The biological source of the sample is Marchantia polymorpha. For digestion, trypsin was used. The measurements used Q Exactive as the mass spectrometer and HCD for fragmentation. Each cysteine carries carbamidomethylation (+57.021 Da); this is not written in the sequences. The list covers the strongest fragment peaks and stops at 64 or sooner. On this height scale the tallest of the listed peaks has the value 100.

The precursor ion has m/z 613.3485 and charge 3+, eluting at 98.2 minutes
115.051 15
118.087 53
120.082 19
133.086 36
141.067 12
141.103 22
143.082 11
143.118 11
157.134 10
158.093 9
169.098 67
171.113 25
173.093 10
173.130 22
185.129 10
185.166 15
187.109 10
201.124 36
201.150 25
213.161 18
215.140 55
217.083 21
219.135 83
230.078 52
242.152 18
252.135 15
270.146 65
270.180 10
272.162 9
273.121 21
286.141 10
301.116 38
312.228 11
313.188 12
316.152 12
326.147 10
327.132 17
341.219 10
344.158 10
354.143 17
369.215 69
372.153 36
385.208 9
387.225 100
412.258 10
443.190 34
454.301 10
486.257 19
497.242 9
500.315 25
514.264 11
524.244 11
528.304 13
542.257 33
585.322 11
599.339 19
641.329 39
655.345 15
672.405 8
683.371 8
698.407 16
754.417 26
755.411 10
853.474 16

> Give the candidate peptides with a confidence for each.
1) GGDAAAVVLVTDVAVLPATV (confidence 0.99)

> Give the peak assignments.
y1 at 118.087, y2 at 219.135, y4 at 387.225, y5 at 500.315, b2 at 115.051, b3 at 230.078, b4 at 301.116, b5 at 372.153, b6 at 443.190, b7 at 542.257, b8 at 641.329, b9 at 754.417, b10 at 853.474, y2-H2O at 201.124, y3-H2O at 272.162, y4-H2O at 369.215, b5-H2O at 354.143, b7-H2O at 524.244, a4 at 273.121, a5 at 344.158, a7 at 514.264, int. PA-CO at 141.103, int. AA at 143.082, int. AV-CO at 143.118, int. PA at 169.098, int. AV at 171.113, int. AT at 173.093, int. VL-CO at 185.166, int. VL at 213.161, int. TD at 217.083, int. AAV at 242.152, int. PAT-H2O at 252.135, int. PAT at 270.146, int. AVV at 270.180, int. DVA at 286.141, int. VVL at 312.228, int. AAAV at 313.188, int. VTD at 316.152, int. AAVV at 341.219, int. DVAV at 385.208

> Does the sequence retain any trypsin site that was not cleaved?
There are none.

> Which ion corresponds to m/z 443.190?
What appears at m/z 443.190 is b6, namely the first 6 residues (GGDAAA), charge 1+.

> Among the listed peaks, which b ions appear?
b2, b3, b4, b5, b6, b7, b8, b9 and b10.

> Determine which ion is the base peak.
The ion y4 accounts for m/z 387.225: the last 4 residues (PATV), charge 1+.